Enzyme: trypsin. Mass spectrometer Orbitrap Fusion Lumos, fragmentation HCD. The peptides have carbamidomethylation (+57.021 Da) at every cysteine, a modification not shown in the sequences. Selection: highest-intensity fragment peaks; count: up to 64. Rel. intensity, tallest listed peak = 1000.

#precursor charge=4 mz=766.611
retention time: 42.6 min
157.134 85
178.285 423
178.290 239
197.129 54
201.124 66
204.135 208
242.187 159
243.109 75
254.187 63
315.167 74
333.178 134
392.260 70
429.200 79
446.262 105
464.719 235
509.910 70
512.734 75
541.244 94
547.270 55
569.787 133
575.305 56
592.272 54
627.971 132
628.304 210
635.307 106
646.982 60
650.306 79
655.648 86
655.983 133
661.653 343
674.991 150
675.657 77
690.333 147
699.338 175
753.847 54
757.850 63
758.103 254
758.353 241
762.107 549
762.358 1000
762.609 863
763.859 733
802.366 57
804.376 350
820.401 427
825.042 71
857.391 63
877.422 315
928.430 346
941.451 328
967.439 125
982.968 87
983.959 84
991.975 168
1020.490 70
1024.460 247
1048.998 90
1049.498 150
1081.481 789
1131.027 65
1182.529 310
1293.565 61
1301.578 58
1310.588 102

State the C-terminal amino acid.
Lysine, symbol K.

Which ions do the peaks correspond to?
762.358 = precursor-NH3++++ | 762.609 = precursor-NH3++++ isotope | 1081.481 = y10 | 763.859 = b13++ | 762.107 = precursor-H2O++++ | 820.401 = b14++ | 804.376 = y7 | 928.430 = b8 | 661.653 = b17+++ | 941.451 = b16++ | 877.422 = b15++ | 1182.529 = y11 | 1024.460 = y9 | 464.719 = b8++ | 628.304 = b16+++ isotope | 204.135 = y2 | 699.338 = b12++ | 991.975 = b17++ | 1049.498 = b19++ isotope | 690.333 = y6 | 333.178 = y3 | 569.787 = b10++ | 627.971 = b16+++ | 967.439 = y8 | 635.307 = b11++ | 446.262 = y4 | 1310.588 = y12 | 541.244 = y10++ | 1048.998 = b19++ | 982.968 = b17-H2O++ | 429.200 = b7++ | 512.734 = y9++ | 243.109 = internal-NQ | 315.167 = y3-H2O | 1020.490 = b18++ | 857.391 = b7 | 1293.565 = y12-NH3 | 575.305 = y5 | 547.270 = b14+++

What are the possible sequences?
{"AYVDRDHAPLMQEINQTGGYNDEIEGK": "99%"}